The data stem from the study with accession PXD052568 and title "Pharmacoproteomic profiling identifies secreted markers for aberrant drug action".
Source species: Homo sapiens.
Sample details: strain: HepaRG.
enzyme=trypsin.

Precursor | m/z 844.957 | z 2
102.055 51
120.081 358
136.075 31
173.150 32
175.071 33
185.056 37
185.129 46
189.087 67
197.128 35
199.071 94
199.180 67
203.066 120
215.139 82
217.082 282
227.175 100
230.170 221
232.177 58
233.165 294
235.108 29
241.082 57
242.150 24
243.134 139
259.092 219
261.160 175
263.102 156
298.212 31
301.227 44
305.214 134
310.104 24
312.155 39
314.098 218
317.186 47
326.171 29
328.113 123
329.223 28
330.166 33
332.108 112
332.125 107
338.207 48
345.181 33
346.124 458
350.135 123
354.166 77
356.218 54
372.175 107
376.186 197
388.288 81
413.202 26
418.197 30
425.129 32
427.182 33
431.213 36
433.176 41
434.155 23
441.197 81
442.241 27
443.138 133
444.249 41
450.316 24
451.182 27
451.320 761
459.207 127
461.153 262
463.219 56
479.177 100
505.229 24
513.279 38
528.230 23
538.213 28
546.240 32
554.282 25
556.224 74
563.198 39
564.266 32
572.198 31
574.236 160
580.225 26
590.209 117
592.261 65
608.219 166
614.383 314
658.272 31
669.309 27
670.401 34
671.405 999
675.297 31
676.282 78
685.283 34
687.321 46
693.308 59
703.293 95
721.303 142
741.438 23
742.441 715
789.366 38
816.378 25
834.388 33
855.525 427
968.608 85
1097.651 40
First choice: IFDSEEILAGYK(tmtpro) (0.99)
Monoisotopic mass: 1687.8993 Da
Explained intensity: 78%
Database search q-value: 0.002
Observed mass: 1687.899 Da
Identified fragments:
| m/z | ion |
|---|---|
| 451.320 | y(1) |
| 614.383 | y(2) |
| 671.405 | y(3) |
| 742.441 | y(4) |
| 855.525 | y(5) |
| 968.608 | y(6) |
| 1097.651 | y(7) |
| 261.160 | b(2) |
| 376.186 | b(3) |
| 463.219 | b(4) |
| 592.261 | b(5) |
| 721.303 | b(6) |
| 834.388 | b(7) |
| 703.293 | b(6)-H2O |
| 816.378 | b(7)-H2O |
| 233.165 | a(2) |
| 564.266 | a(5) |
| 693.308 | a(6) |
| 175.071 | int(DS-CO) |
| 185.056 | int(DS-H2O) |
| 185.129 | int(LA) |
| 189.087 | int(SE-CO) |
| 199.071 | int(SE-H2O) |
| 199.180 | int(IL-CO) |
| 203.066 | int(DS) |
| 215.139 | int(EI-CO) |
| 217.082 | int(SE) |
| 227.175 | int(IL) |
| 235.108 | int(FD-CO) |
| 241.082 | int(EE-H2O) |
| 242.150 | int(LAG) |
| 243.134 | int(EI) |
| 259.092 | int(EE) |
| 263.102 | int(FD) |
| 298.212 | int(ILA) |
| 314.098 | int(DSE-H2O) |
| 328.113 | int(SEE-H2O) |
| 332.108 | int(DSE) |
| 332.125 | int(FDS-H2O) |
| 338.207 | int(EIL-H2O) |
| 346.124 | int(SEE) |
| 350.135 | int(FDS) |
| 354.166 | int(EEI-H2O) |
| 356.218 | int(EIL) |
| 372.175 | int(EEI) |
| 459.207 | int(SEEI) |
| 461.153 | int(DSEE) |
| 479.177 | int(FDSE) |
| 102.055 | immonium E |
| 120.081 | immonium F |
| 136.075 | immonium Y |
| 305.214 | cleaved tag |